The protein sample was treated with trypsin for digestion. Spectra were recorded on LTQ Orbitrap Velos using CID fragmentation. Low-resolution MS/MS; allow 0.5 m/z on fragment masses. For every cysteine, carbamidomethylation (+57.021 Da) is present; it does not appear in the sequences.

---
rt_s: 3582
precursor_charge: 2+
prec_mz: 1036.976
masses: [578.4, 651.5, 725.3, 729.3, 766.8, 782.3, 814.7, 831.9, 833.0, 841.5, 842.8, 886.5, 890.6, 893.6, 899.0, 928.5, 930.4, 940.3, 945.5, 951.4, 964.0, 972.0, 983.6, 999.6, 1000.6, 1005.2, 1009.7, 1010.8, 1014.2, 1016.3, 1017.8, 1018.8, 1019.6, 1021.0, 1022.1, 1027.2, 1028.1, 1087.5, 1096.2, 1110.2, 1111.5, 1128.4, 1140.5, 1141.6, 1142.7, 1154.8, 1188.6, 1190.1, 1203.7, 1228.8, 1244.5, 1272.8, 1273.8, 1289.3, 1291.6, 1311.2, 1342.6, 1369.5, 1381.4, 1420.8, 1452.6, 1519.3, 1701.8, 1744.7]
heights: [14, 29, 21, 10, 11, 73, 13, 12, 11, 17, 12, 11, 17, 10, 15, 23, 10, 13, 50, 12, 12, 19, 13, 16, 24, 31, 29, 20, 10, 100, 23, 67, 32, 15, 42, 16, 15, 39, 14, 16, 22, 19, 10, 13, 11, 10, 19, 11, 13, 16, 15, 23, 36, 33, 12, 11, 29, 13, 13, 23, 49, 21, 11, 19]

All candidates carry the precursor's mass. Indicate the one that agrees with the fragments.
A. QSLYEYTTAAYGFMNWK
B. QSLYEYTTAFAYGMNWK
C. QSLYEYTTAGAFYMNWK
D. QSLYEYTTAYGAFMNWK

A - QSLYEYTTAAYGFMNWK.

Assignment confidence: near certain, 99%
Explained peaks: 578.4 y4+, 725.3 y5+, 782.3 y6+, 945.5 y7+, 1016.3 y8+, 1087.5 y9+, 1188.6 y10+, 1452.6 y12+, 1744.7 y14+, 1128.4 b10+, 1291.6 b11+, 1111.5 b10-NH3+